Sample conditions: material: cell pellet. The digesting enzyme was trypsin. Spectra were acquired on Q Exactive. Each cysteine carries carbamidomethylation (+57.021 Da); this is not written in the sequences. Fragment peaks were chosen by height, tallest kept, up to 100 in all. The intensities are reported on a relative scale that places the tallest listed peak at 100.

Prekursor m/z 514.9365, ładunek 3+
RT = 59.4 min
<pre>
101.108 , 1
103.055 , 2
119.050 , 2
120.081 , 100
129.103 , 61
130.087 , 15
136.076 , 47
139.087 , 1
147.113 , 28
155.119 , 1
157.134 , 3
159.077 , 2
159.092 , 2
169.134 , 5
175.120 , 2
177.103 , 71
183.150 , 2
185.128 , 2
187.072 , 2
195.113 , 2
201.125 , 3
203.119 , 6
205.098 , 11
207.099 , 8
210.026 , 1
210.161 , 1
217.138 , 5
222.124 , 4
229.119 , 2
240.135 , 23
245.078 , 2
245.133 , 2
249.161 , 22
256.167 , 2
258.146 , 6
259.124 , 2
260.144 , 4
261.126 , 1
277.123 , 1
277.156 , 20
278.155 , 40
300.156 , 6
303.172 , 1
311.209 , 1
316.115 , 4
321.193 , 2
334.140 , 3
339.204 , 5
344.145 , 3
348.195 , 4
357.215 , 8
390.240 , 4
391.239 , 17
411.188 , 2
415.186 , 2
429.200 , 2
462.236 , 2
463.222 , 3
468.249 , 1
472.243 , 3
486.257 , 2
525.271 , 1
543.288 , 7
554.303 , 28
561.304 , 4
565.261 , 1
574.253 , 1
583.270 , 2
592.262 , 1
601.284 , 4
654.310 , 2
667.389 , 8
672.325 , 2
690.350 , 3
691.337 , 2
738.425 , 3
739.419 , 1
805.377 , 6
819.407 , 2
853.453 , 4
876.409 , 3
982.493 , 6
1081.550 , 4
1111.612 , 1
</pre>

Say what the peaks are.
y_1 +K 147.11
y_2 +M 278.16
y_3 +L 391.24
y_4 +Y 554.30
y_5 +L 667.39
y_6 +A 738.43
y_7 +D 853.45
y_8 +E 982.49
b_2 +GF 205.10
b_3 +E 334.14
b_4 +K 462.24
b_5 +V 561.30
b_6 +E 690.35
b_7 +D 805.38
b_8 +A 876.41
y_1-18 129.10
y_1-17 130.09
y_2-18 260.14
y_2-17 261.13
b_5-18 543.29
a_2 177.10
internal AL-28 157.13
internal DA-28 159.08
internal AL 185.13
internal DA 187.07
internal VE-28 201.13
internal LM-28 217.14
internal VE 229.12
internal EK-18 240.14
internal ED 245.08
internal LM 245.13
internal LY-28 249.16
internal EK 258.15
internal LY 277.16
internal DAL 300.16
internal EDA 316.12
internal EKV-18 339.20
internal VED 344.15
internal ALY 348.20
internal EKV 357.22
internal LYL 390.24
internal VEDA 415.19
internal EDAL 429.20
internal DALY 463.22
internal KVED 472.24
internal EKVE 486.26
K immonium 101.11
F immonium 120.08
Y immonium 136.08

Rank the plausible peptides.
GFEKVEDALYLMK (0.99)